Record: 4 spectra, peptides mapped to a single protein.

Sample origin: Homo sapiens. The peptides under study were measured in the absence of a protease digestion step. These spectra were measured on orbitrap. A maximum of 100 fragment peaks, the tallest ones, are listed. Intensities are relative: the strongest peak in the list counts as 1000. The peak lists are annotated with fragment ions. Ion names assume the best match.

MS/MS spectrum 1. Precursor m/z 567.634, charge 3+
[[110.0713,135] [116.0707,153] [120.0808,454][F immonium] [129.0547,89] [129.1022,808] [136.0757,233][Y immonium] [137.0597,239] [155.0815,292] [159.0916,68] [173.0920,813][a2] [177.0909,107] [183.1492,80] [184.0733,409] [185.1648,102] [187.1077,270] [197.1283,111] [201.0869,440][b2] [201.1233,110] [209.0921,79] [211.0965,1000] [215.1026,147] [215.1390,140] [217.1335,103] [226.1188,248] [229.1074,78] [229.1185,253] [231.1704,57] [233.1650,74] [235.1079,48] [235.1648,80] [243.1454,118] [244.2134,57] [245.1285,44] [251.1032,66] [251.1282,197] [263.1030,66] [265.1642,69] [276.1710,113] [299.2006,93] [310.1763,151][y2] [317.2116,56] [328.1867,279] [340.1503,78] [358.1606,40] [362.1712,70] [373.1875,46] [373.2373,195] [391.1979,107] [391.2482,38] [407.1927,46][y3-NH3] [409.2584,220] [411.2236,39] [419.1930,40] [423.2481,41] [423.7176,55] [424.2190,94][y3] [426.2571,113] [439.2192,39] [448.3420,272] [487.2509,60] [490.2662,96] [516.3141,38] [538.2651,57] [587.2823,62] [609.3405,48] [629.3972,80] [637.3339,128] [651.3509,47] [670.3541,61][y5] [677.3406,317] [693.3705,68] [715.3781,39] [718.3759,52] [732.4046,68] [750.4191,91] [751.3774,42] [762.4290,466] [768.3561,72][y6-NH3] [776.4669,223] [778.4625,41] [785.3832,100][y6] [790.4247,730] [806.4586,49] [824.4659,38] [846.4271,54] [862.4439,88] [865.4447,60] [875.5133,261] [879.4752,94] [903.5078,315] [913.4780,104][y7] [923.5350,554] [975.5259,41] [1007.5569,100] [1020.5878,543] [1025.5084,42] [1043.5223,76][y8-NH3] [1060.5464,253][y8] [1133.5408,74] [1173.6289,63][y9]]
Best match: AEIDVIFKDFVNKY
Certainty: 99%
Other candidates: none

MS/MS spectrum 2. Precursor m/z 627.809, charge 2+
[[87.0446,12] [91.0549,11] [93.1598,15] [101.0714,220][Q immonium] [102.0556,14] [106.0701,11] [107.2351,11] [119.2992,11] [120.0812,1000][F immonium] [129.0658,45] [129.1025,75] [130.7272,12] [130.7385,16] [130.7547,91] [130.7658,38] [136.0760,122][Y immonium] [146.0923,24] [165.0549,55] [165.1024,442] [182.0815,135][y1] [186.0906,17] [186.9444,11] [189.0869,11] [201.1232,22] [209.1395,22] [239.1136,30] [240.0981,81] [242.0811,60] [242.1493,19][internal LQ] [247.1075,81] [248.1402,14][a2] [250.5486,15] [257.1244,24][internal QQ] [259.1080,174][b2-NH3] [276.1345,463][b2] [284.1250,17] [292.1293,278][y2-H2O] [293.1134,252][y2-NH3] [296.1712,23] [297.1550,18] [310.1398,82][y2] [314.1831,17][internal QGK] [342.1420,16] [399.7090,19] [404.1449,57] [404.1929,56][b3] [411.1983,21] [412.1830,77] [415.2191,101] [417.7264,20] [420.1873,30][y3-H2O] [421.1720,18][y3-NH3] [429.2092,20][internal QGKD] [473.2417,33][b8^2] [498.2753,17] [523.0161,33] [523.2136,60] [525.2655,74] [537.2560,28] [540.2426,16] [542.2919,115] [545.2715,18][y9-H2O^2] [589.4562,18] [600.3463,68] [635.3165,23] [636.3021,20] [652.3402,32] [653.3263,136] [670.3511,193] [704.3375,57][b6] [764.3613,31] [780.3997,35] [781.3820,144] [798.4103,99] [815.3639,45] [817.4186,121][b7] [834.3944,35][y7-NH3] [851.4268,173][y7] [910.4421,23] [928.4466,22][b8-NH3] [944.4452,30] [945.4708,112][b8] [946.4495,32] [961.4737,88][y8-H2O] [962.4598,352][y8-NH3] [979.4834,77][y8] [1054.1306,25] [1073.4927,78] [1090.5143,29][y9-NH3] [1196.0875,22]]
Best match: FQQGKDLQQY
Certainty: 99%
Other candidates: none

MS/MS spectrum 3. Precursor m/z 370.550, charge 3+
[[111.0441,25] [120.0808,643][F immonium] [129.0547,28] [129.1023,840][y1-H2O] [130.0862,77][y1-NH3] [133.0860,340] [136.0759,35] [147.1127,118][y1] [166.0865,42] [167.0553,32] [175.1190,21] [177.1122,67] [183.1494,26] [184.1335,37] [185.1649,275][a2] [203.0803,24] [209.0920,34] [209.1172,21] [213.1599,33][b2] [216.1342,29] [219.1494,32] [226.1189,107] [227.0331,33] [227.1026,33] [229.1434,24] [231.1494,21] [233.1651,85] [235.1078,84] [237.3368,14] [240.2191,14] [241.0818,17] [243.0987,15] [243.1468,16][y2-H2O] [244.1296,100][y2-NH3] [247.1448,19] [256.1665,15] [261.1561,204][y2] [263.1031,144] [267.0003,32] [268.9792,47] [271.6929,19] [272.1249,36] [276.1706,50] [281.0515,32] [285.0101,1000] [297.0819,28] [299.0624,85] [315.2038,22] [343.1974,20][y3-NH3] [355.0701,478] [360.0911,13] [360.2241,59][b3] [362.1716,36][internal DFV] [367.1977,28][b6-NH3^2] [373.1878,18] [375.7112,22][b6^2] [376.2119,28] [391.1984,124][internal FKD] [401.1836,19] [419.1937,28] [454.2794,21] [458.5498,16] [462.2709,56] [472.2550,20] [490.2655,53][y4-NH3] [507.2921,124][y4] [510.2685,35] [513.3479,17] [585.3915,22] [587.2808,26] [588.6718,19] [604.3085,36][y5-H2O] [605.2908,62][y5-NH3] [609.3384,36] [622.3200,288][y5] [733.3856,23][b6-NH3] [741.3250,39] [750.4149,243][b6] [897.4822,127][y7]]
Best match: VIFKDFVNK
Certainty: 99%
Other candidates: none

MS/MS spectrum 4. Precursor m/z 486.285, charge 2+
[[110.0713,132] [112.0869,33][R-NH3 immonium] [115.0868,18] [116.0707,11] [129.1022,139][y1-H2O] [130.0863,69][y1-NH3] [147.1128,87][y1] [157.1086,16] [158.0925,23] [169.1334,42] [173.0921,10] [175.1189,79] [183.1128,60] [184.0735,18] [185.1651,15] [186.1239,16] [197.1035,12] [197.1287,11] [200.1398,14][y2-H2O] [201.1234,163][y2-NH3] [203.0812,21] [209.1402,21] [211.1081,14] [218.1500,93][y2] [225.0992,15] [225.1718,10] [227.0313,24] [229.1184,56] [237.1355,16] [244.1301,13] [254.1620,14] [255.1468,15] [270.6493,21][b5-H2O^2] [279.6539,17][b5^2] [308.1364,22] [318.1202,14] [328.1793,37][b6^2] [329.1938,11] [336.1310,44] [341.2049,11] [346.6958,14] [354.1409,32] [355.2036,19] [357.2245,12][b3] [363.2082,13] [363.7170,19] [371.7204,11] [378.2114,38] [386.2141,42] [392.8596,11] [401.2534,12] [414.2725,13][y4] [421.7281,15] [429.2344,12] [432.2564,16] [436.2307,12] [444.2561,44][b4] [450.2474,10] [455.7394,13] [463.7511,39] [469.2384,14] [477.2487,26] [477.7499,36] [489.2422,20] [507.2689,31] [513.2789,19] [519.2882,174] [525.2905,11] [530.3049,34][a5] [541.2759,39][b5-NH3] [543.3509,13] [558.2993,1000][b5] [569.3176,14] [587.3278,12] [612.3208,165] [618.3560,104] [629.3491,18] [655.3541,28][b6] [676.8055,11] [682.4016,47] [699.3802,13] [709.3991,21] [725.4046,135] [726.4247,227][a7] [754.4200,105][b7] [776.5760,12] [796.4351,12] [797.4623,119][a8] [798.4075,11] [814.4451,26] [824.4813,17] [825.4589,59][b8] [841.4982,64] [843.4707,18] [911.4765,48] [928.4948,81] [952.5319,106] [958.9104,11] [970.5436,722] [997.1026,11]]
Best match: RISSNPVAK
Certainty: 99%
Other candidates: none
Further peaks fit a co-eluting peptide: EVISRGGPR, charge 2, m/z 485.77; its peaks: y1 175.12, b2 229.12, y3 329.19, y4 386.21, b4 429.23, y6 629.35, b7 699.38, b8 796.44, y8 841.50

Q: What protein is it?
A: E3 ubiquitin-protein ligase RNF213 (RNF213, Q63HN8).